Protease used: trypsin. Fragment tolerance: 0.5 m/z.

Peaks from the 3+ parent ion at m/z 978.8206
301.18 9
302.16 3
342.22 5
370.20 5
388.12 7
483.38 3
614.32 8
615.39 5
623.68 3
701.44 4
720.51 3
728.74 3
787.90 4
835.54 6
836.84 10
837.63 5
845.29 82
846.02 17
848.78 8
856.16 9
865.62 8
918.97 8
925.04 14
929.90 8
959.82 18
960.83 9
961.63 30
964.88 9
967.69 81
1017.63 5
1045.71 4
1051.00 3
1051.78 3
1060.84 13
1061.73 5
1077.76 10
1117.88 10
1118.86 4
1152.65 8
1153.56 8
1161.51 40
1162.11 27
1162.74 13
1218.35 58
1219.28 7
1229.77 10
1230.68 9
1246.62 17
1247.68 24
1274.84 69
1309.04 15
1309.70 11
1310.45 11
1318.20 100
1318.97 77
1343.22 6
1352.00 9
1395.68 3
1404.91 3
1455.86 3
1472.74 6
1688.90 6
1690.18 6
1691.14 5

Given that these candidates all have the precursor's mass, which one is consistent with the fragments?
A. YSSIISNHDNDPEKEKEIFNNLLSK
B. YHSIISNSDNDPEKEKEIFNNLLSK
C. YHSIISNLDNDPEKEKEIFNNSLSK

Best fit: B

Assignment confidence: confident, 99%
Peak annotations: 845.29: y14++, 1161.51: y20++, 959.82: y16++, 1246.62: b11, 1309.04: y23-H2O++ or y23-NH3++, 1060.84: y18++, 1077.76: y9, 1117.88: y19++, 301.18: b2, 929.90: b16++, 614.32: b5, 865.62: b15++, 388.12: b3, 1472.74: b13, 1688.90: y14, 835.54: y7, 370.20: b3-H2O, 1017.63: b9, 701.44: b6, 483.38: b4-H2O